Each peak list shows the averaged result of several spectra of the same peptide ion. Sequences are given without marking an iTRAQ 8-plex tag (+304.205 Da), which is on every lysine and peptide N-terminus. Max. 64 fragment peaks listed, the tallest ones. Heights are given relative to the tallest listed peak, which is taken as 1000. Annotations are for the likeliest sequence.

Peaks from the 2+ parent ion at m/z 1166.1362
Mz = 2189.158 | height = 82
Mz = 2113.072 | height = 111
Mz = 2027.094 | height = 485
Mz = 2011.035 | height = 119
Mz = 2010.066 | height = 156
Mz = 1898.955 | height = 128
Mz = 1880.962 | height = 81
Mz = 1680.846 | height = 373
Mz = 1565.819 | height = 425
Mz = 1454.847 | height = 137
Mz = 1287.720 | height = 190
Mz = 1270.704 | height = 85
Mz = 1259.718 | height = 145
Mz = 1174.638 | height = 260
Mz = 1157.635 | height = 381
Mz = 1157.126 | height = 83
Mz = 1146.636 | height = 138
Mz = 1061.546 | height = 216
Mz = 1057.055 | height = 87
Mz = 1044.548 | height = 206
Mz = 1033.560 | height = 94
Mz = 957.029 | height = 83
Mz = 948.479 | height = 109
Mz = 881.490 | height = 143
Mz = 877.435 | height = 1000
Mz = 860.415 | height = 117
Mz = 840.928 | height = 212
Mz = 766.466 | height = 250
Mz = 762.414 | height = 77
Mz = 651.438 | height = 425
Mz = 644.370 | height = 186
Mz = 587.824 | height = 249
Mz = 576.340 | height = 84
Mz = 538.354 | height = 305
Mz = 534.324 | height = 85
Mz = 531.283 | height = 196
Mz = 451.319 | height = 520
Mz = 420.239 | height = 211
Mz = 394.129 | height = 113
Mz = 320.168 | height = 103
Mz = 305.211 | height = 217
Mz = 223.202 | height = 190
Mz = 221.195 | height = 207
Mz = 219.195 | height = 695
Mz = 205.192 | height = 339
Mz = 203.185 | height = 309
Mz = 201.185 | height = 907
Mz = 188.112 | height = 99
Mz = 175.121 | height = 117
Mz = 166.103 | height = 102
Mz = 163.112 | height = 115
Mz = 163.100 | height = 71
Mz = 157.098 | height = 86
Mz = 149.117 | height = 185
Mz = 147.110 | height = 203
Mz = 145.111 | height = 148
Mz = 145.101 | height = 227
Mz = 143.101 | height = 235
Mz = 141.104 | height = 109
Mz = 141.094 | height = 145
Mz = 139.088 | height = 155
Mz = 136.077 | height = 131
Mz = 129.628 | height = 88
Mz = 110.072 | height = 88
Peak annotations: 451.32 y1 +K, 538.35 y2 +S, 651.44 y3 +L, 766.47 y4 +D, 881.49 y5 +D, 1044.55 y6 +Y, 1157.64 y7 +I, 1270.70 y8 +I, 1454.85 y10 +AL, 420.24 b1 +D, 576.34 b2 +R, 762.41 b4 +GE, 877.44 b5 +D, 948.48 b6 +A, 1061.55 b7 +L, 531.28 b7++, 1174.64 b8 +I, 587.82 b8++, 1287.72 b9 +I, 644.37 b9++, 1565.82 b11 +YD, 1680.85 b12 +D, 840.93 b12++, 1880.96 b14 +LS, 860.42 b5-NH3, 1033.56 a7, 1146.64 a8, 1259.72 a9, 1157.13 precursor-H2O++, 394.13 internal-YDD, 136.08 immonium Y, 305.21 whole tag
Possible peptides:
1) DRGEDALIIYDDLSK, probability 99%
Modified residues: only the fixed ones
Formula: C88[13C]14H167N25[15N]2O34
Monoisotopic mass: 2330.2579 Da
Backbone bonds with an ion: 13 of 14
Stretches of unproven order: G3-E4

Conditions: Sample origin: Escherichia coli. The peptide ions were fragmented by HCD.